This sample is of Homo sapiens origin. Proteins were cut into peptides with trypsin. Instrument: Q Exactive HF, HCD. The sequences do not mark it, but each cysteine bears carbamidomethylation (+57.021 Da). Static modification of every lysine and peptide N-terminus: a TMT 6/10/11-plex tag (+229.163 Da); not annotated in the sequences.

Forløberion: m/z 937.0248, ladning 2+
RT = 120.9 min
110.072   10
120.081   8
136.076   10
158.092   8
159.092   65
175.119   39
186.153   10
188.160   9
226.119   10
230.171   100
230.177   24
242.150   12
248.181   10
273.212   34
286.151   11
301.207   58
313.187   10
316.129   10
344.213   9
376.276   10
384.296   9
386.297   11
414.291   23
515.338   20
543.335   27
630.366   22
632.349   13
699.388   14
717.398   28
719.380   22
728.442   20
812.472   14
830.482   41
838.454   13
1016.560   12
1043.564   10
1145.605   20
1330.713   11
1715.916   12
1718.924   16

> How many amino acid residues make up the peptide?
It has 14 residues.

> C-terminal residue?
It is arginine (R).

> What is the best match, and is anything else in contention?
1. ALESSLWELQALQR: 99%

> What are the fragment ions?
| m/z | ion |
|---|---|
| 158.092 | y1-NH3 |
| 159.092 | immonium W |
| 175.119 | y1 |
| 230.171 | whole tag |
| 242.150 | internal LQ |
| 273.212 | a1 |
| 286.151 | y2-NH3 |
| 301.207 | b1 |
| 313.187 | internal LQA |
| 316.129 | internal WE |
| 386.297 | a2 |
| 414.291 | b2 |
| 515.338 | a3 |
| 543.335 | b3 |
| 630.366 | b4 |
| 699.388 | b5-H2O |
| 717.398 | b5 |
| 728.442 | y6 |
| 812.472 | b6-H2O |
| 830.482 | b6 |
| 1016.560 | b7 |
| 1043.564 | y8 |
| 1145.605 | b8 |
| 1330.713 | y11 |